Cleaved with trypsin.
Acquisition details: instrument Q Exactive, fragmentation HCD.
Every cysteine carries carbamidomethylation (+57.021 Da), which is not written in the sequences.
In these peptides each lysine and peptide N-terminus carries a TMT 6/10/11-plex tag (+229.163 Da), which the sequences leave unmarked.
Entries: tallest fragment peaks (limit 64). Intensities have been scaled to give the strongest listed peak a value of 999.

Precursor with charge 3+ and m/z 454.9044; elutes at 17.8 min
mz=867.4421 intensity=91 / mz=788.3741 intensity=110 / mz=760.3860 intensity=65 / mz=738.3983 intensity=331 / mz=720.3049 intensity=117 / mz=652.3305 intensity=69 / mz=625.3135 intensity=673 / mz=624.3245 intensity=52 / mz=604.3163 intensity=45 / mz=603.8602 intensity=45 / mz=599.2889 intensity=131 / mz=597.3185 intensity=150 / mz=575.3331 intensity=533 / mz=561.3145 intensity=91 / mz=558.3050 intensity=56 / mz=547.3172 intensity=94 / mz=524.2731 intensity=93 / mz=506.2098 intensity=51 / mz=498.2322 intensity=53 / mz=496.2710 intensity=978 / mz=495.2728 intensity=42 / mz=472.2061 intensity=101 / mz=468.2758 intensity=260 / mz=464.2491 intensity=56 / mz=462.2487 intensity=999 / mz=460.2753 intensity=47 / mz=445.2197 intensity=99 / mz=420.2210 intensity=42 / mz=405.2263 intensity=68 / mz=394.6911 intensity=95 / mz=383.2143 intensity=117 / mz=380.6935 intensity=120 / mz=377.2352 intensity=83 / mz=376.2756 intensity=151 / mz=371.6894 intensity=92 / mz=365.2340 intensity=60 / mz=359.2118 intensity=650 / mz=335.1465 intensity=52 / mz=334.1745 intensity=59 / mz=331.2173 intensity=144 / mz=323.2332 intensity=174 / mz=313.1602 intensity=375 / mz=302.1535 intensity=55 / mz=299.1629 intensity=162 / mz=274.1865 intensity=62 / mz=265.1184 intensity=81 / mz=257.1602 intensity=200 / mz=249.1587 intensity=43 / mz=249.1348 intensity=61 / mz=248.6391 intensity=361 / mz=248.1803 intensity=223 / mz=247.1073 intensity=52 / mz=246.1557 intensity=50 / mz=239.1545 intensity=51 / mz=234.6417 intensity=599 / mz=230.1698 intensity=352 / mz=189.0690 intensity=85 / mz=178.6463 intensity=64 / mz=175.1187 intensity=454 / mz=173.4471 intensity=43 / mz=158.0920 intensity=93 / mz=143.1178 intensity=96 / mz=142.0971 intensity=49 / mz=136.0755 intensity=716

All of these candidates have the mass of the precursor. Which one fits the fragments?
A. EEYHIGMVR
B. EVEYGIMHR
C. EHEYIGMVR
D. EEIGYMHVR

C, that is, EHEYIGMVR.

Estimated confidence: high
Ion assignments: 175.1187 y(1), 274.1865 y(2), 405.2263 y(3), 462.2487 y(4), 575.3331 y(5), 738.3983 y(6), 867.4421 y(7), 359.2118 b(1), 496.2710 b(2), 248.6391 b(2)^2, 625.3135 b(3), 313.1602 b(3)^2, 788.3741 b(4), 394.6911 b(4)^2, 158.0920 y(1)-NH3, 257.1602 y(2)-NH3, 445.2197 y(4)-NH3, 558.3050 y(5)-NH3, 331.2173 a(1), 468.2758 a(2), 597.3185 a(3), 760.3860 a(4), 189.0690 int(GM), 302.1535 int(IGM), 334.1745 int(YIG), 136.0755 immonium Y, 230.1698 whole tag